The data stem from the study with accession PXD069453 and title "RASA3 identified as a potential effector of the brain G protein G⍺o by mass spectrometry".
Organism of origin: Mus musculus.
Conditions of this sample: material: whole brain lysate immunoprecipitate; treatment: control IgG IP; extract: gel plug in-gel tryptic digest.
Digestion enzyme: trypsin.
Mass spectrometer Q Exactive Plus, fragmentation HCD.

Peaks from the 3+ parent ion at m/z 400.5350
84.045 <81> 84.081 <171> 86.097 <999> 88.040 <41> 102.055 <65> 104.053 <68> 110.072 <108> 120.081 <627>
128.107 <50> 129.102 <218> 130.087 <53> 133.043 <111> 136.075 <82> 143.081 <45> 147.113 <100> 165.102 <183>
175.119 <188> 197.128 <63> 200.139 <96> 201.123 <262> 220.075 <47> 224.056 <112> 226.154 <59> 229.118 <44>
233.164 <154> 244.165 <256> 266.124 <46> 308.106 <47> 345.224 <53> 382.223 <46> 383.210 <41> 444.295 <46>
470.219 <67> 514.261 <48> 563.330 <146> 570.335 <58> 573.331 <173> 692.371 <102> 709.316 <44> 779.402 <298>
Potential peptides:
  LFKC[+57.0215]KEC[+57.0215]SK (65%)
Fragment matches: {"84.045": "immonium E-H2O", "84.081": "immonium K-NH3", "86.097": "immonium L/I", "102.055": "immonium E", "120.081": "immonium F", "129.102": "y1-H2O", "130.087": "y1-NH3", "133.043": "immonium C(cam)", "147.113": "y1", "233.164": "a2", "470.219": "y7^2"}